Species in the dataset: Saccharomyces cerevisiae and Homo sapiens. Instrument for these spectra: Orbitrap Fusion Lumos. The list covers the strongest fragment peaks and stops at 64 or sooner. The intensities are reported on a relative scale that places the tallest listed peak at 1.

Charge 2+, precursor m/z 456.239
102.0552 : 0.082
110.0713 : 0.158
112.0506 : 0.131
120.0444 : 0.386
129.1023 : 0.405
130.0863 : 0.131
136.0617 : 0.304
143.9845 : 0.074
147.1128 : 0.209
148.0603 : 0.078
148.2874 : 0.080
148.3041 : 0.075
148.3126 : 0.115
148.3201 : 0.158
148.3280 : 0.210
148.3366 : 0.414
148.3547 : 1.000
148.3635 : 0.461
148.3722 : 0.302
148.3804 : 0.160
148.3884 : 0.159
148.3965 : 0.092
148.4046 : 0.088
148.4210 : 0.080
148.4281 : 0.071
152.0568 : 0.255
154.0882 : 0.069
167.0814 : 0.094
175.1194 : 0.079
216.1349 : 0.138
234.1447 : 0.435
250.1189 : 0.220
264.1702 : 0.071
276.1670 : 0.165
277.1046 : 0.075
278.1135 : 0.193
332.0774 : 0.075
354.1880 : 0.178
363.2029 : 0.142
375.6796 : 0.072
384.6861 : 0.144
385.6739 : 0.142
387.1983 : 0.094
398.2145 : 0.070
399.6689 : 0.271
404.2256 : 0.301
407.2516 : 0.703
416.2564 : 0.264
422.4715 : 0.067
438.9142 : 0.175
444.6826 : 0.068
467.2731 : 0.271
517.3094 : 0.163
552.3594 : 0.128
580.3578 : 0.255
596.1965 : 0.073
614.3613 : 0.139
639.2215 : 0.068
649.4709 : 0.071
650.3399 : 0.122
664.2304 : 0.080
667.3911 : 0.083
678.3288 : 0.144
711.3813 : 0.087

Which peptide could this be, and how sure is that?
RNT(ph)LISK
Match confidence: 0.99

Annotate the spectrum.
  147.1128 y1
  234.1447 y2
  678.3288 b5
  129.1023 y1-H2O
  130.0863 y1-NH3
  216.1349 y2-H2O
  354.1880 b3-H3PO4
  467.2731 b4-H3PO4
  580.3578 b5-H3PO4
  667.3911 b6-H3PO4
  650.3399 a5
  407.2516 precursor-H3PO4^2

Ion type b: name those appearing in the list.
b5.

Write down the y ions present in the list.
y1 and y2.

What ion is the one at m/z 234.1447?
The peak at m/z 234.1447 comes from y2, that is, the last 2 residues (SK), charge 1+.